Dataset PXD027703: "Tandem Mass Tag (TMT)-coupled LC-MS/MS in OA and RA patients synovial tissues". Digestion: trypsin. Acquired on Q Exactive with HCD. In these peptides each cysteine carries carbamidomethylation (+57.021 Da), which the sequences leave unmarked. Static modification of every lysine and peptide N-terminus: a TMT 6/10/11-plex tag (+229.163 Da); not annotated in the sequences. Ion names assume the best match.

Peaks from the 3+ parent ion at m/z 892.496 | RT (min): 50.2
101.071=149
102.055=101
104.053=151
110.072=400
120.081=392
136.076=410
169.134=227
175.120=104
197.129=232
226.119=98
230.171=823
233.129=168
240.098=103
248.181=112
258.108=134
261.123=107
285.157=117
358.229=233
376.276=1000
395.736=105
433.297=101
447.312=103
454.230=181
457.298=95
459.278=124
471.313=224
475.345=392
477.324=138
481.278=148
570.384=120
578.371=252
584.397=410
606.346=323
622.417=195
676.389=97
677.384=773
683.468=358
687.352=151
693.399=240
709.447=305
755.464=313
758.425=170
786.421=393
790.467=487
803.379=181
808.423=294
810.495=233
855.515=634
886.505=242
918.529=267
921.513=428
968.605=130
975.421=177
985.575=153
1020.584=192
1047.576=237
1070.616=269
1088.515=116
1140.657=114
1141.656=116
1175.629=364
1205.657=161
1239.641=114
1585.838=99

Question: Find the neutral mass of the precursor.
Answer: 2674.466 Da, where the mass equals 3 times (m/z − 1.00728).

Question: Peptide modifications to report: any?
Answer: No, none to report.

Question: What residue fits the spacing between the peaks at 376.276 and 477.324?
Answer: That is a gap of 101.048, so it matches threonine (T) (residue mass 101.048).

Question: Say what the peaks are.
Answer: 376.276: y1 +K, 477.324: y2 +T, 578.371: y3 +T, 693.399: y4 +D, 808.423: y5 +D, 921.513: y6 +I, 1020.584: y7 +V, 1205.657: y9 +NA, 459.278: b3 +ASA, 606.346: b4 +F, 677.384: b5 +A, 790.467: b6 +L, 918.529: b7 +Q, 1047.576: b8 +E, 1175.629: b9 +Q, 285.157: int(VNA), 454.230: int(EQPV), 481.278: int(PVVNA), 101.071: Imm-Q, 102.055: Imm-E, 120.081: Imm-F, 230.171: intact tag

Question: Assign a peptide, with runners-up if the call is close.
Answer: ASAFALQEQPVVNAVIDDTTK [0.99]
Looks chimeric with: QVLGQMVIDEELLGDGHSYSPR (3+), giving 175.120: y1, 457.298: b2, 570.384: b3, 755.464: b5, 803.379: y7, 886.505: b6, 985.575: b7, 1088.515: y10